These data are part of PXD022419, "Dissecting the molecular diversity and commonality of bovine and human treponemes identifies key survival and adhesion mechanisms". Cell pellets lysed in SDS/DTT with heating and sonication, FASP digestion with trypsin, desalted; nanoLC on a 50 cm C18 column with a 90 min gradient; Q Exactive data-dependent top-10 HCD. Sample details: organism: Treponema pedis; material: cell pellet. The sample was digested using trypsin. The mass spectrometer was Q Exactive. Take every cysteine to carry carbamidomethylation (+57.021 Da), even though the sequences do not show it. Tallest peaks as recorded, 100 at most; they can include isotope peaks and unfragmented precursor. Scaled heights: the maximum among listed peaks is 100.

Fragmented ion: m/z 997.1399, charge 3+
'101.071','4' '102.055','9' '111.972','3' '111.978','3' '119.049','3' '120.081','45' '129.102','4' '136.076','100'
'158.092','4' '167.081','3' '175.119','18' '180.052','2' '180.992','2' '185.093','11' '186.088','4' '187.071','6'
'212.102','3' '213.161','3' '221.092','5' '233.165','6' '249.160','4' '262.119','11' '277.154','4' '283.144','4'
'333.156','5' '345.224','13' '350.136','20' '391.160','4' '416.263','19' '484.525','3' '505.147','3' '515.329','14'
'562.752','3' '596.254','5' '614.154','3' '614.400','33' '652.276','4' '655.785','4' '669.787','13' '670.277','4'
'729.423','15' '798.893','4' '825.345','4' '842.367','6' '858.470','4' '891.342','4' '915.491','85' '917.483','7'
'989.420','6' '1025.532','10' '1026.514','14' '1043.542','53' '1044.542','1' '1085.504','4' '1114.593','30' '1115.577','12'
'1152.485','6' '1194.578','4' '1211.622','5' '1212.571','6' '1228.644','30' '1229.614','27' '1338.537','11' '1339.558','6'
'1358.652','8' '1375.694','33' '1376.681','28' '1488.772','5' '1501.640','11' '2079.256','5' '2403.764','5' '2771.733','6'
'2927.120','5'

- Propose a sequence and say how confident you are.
  #1 DPNSGKNEFYGEYLFNAQGEDVVAGIR, 0.99

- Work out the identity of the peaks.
  101.07	imm(Q)
102.06	imm(E)
120.08	imm(F)
136.08	imm(Y)
158.09	y1-NH3
175.12	y1
185.09	a2
186.09	int(NA)
187.07	int(GE)
212.10	int(PN)
221.09	int(YG)
249.16	int(YL-CO)
262.12	int(FN)
277.15	int(YL)
333.16	int(FNA)
345.22	y3
350.14	int(YGE)
391.16	int(NEF)
416.26	y4
515.33	y5
596.25	b11-H2O(2+)
614.40	y6
669.79	b12(2+)
729.42	y7
825.35	b8-NH3
842.37	b8
858.47	y8
915.49	y9
989.42	b9
1025.53	y10-H2O
1026.51	y10-NH3
1043.54	y10
1044.54	y10 iso1
1114.59	y11
1152.49	b10
1211.62	y12-NH3
1228.64	y12
1338.54	b12
1358.65	y13-NH3
1375.69	y13
1488.77	y14
1501.64	b13

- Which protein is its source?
  Pyruvate, phosphate dikinase (ppdK, S6A7V9, Treponema pedis), residues 275 to 301.

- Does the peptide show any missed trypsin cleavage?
  Yes, 1: after K6.

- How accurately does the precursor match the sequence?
  m/z calculated: 997.1369. Resulting error: +3.0 ppm.

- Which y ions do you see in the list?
  y1, y3, y4, y5, y6, y7, y8, y9, y10, y11, y12, y13 and y14.